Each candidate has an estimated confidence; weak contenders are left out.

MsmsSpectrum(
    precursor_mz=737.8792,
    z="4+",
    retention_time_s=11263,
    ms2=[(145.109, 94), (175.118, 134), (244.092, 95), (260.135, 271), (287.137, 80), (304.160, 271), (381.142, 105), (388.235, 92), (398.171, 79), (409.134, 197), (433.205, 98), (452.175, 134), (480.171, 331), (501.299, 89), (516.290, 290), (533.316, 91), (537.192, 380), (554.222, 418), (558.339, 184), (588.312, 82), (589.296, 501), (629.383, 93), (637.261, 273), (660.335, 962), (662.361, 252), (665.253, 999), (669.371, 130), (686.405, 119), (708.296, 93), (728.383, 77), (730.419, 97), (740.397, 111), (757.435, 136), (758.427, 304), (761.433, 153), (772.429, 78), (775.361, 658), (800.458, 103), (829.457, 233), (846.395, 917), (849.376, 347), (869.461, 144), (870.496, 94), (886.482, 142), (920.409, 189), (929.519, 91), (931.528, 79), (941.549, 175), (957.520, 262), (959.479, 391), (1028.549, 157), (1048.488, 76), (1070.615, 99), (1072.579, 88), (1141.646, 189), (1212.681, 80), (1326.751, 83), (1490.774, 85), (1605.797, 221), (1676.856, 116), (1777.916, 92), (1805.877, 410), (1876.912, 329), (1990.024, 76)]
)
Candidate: [iTRAQ4plex]-DC[Methylthio]AGQALAQGLK[iTRAQ4plex]DAEALLADAGVEER
Conf.: very high, 99%
Other candidates: nothing close
Mods: an iTRAQ 4-plex tag on the N-terminus, methylthio (MMTS) blocking on C2 and an iTRAQ 4-plex tag on K12
Calculated mass: 2947.4623 Da
Precursor mass error: +8.6 ppm
Backbone bonds with an ion: 20 of 25
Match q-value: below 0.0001
Precursor neutral mass: 2947.488 Da
Residues the ladder does not order: A6-L7, Q9-K12, G22-V23
Explained peaks: y1 175.118 | y2 304.160 | y3 433.205 | y5 589.296 | y6 660.335 | y7 775.361 | y8 846.395 | y9 959.479 | y10 1072.579 | b1 260.135 | b2 409.134 | b3 480.171 | b4 537.192 | b5 665.253 | b7 849.376 | b8 920.409 | b12 1490.774 | b13 1605.797 | b14 1676.856 | b15 1805.877 | b16 1876.912 | b17 1990.024 | y2-NH3 287.137 | a2 381.142 | a3 452.175 | a5 637.261 | DAG internal 244.092 | K[iTRAQ4plex]D internal 388.235 | GLK[iTRAQ4plex]D internal 558.339 | K[iTRAQ4plex]DAE internal 588.312 | tag ion 145.109

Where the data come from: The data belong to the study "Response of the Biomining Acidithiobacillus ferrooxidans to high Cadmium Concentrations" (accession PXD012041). The sample was sourced from Acidithiobacillus ferrooxidans ATCC 53993. The sample: strain: ATCC 53993; material: cells; itraq mix: control (114), adapted to 100 mM CdSO4 (115), 60 min shock in 75 mM CdSO4 (116). Protease: trypsin. Mass spectrometer used: TripleTOF 5600.